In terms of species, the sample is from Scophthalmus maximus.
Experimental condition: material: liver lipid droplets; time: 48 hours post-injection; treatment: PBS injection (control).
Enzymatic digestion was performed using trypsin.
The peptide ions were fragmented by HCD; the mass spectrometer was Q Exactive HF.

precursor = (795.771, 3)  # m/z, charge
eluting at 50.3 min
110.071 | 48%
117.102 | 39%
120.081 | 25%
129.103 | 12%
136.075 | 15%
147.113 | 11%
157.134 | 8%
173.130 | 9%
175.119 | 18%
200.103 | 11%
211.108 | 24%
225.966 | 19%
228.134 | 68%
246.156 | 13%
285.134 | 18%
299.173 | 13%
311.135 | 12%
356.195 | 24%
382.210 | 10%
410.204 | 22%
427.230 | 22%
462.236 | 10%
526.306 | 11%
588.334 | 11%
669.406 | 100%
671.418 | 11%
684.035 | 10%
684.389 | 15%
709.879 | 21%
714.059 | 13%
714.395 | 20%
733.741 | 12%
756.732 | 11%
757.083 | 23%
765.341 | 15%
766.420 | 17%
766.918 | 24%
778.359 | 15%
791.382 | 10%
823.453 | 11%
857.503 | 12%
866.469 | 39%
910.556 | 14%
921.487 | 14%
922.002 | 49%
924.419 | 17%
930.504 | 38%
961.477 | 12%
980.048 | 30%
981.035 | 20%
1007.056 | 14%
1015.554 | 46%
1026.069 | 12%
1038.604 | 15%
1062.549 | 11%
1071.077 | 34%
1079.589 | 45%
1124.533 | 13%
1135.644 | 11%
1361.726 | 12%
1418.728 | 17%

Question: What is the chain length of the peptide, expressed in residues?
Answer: The peptide is 21 residues long.

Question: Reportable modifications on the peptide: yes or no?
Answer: The answer is no.

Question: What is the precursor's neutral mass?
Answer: (m/z − 1.00728) × 3 = 2384.291 Da.

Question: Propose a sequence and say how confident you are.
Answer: VQQAVQSLIDQHQQIPGNILR - very strong

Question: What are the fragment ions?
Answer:
- y6, 669.406
- b2, 228.134
- y16-NH3++, 922.002
- H immonium, 110.071
- y18++, 1015.554
- y19++, 1079.589
- y15++, 866.469
- y16++, 930.504
- y19-NH3++, 1071.077
- y17++, 980.048
- y13++ M+1, 766.918
- b3, 356.195
- b2-NH3, 211.108
- b4, 427.230
- b4-NH3, 410.204
- y12++, 709.879
- y1, 175.119
- y13++, 766.420
- y12, 1418.728
- y9, 1038.604
- y8, 910.556
- y16-H2O++, 921.487
- y18-NH3++, 1007.056
- int QAV, 299.173
- y10++, 588.334
- int QA, 200.103
- b5, 526.306
- int IPGN, 382.210

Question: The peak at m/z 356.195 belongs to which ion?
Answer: The m/z 356.195 peak is b3, meaning the first 3 residues (VQQ), charge 1+.

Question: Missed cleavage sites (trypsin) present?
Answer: None present.

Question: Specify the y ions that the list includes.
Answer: y1, y6, y8, y9, y10, y12, y13, y15, y16, y17, y18 and y19.

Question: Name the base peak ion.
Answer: m/z 669.406 is due to y6, that is, the last 6 residues (PGNILR), charge 1+.